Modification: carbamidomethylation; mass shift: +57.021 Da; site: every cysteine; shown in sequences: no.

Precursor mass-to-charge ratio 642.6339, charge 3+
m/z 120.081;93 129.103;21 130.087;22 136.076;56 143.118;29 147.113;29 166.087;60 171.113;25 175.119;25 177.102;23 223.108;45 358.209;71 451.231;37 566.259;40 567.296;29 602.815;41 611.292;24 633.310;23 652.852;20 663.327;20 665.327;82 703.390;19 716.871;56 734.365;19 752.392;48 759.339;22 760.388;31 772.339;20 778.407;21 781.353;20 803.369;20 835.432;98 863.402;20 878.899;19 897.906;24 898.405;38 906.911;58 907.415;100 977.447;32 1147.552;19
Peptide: no reliable match
Measured neutral mass: 1924.880 Da

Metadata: Material from Moorella thermoacetica ATCC 39073 was analysed. The sample: strain: ATCC 39073. The peptides come from proteins digested with trypsin. How were the spectra acquired? On Orbitrap Fusion Lumos, using HCD.